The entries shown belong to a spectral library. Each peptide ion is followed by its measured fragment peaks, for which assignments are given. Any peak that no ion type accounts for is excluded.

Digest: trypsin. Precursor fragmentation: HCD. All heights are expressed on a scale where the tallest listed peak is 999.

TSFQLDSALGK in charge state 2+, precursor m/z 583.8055
86.095 30 imm L/I
120.079 494 imm F
129.101 65 y1-H2O+
130.086 28 y1-NH3+
147.112 46 y1+
161.090 226 a2+
171.075 45 b2-H2O+
186.124 38 y2-H2O+
189.086 240 b2+
204.133 244 y2+
207.111 137 int SF-CO
235.106 64 int SF
276.133 344 int FQ
317.217 125 y3+
318.144 222 b3-H2O+
336.154 31 b3+
387.186 55 int LDSA
388.258 52 y4+
407.225 108 y8-H2O++
416.235 32 y8++
464.212 48 b4+
475.286 219 y5+
481.251 120 y9-NH3++
489.767 127 y9++
590.313 475 y6+
703.398 999 y7+
813.445 94 y8-H2O+
814.430 331 y8-NH3+
831.453 526 y8+
978.523 388 y9+
1065.554 83 y10+
Match probability: 0.99

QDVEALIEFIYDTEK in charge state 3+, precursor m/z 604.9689
102.055 84 imm E
120.080 365 imm F
129.102 52 y1-H2O+
136.075 120 imm Y
147.112 98 y1+
229.118 45 int VE
233.165 154 int FI-CO
243.134 97 int IE
244.092 78 b2+
249.123 77 int EF-CO
261.159 64 int FI
276.155 83 y2+
277.118 59 int EF
300.156 83 int VEA
325.153 45 b3-H2O+
326.135 61 b3-NH3+
343.162 87 b3+
344.148 52 int DVE
377.203 228 y3+
392.184 49 int IYD
415.183 116 int DVEA
455.174 62 b4-NH3+
472.201 87 b4+
474.226 64 y4-H2O+
492.231 267 y4+
509.190 54 int YDTE
526.215 146 b5-NH3+
543.240 240 b5+
628.329 79 a6+
637.289 65 y5-H2O+
638.312 118 b6-H2O+
639.304 125 b6-NH3+
655.294 999 y5+
656.315 687 b6+
768.379 423 y6+
898.454 95 b8+
915.445 546 y7+
1026.472 99 y8-H2O+
1044.489 350 y8+
Match probability: 0.99

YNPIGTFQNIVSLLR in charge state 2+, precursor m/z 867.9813
120.081 66 imm F
136.075 165 imm Y
183.149 284 int PI-CO
211.143 142 int PI
278.113 340 b2+
375.165 148 b3+
488.315 142 y4+
587.382 128 y5+
729.427 655 y13++
814.519 179 y7+
942.570 225 y8+
1089.649 258 y9+
1190.688 198 y10+
1229.684 109 y11-H2O+
1247.706 999 y11+
1360.787 132 y12+
1457.853 269 y13+
Match probability: 0.99